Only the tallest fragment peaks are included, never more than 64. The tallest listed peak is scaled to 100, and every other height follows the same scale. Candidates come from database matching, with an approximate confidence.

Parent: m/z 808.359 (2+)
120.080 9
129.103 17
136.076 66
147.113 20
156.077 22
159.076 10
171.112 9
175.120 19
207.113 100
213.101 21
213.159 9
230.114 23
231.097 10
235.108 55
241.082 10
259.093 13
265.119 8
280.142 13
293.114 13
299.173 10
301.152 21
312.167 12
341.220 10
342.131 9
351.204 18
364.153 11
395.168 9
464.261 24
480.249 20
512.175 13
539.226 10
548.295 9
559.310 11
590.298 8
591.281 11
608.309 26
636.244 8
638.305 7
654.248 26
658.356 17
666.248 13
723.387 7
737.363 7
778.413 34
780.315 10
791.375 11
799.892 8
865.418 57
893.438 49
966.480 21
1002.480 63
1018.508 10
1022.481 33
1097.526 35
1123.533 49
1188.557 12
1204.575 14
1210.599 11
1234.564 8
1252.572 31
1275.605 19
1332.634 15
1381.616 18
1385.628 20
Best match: AYEETEDGIQEGFK (99%)
PTMs: none
Formula: C70H102N16O28
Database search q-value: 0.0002
Protein match: Uncharacterized protein (SRIMR7_32850, A0ABY3ZAZ6)
Protein positions: 80-93
Taxon: Streptomyces rimosus
Order not shown by the fragments: A1-Y2, G8-I9, G12-F13
Labelled peaks: 207.11 (a2), 136.08 (imm(Y)), 235.11 (b2), 893.44 (y8), 1123.53 (y10), 778.41 (y7), 1022.48 (y9), 1252.57 (y11), 608.31 (y5), 147.11 (y1), 480.25 (y4), 351.20 (y3), 1381.62 (y12), 129.10 (y1-H2O), 293.11 (int. YE), 259.09 (int. EE), 591.28 (y5-NH3), 364.15 (b3), 231.10 (int. ET), 299.17 (int. GIQ), 241.08 (int. EE-H2O), 120.08 (imm(F)), 171.11 (int. GI), 1234.56 (y11-H2O), 590.30 (y5-H2O), 265.12 (int. YE-CO)

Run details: The specimen is from Streptomyces rimosus subsp. rimosus. The sample: material: cells. For digestion, trypsin was used. Mass spectrometer used: Q Exactive HF. Processing: isotope clusters collapsed and converted to charge 1; other peaks left as measured.